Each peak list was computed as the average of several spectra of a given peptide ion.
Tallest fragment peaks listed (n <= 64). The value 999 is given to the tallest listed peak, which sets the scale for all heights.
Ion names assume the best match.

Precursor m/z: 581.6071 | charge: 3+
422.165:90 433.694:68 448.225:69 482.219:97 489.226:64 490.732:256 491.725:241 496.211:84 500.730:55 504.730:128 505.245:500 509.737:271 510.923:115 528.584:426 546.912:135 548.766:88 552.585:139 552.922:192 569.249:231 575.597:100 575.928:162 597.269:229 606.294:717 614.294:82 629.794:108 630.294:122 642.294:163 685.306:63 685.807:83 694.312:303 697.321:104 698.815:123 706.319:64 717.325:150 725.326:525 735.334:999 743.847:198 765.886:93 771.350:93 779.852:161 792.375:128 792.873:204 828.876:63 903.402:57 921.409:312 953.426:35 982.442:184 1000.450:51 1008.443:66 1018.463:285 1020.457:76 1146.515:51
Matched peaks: 448.225 is y3, 505.245 is y4, 606.294 is y5, 735.334 is y6, 921.409 is y7, 1018.463 is y8, 509.737 is y8^2, 1146.515 is y9, 642.294 is y10^2, 706.319 is y11^2, 779.852 is y12^2, 552.585 is y13^3, 597.269 is b5, 725.326 is b6, 1008.443 is b8, 504.730 is b8^2, 569.249 is b9^2, 717.325 is y6-18, 903.402 is y7-18, 1000.450 is y8-18, 500.730 is y8-18^2, 697.321 is y11-18^2, 496.211 is b8-17^2, 575.597 is parent-18^3, 575.928 is parent-17^3, 552.922 is y13^3 M+1
Putative IDs: {"SPFQHQPWETGC[+57.0215]LR": "high, 99%"}
Modifications: carbamidomethylation on C12; Explained intensity: 62%; Bond coverage: 11 of 13

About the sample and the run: Species sampled: Zea mays. Precursor fragmentation: CID.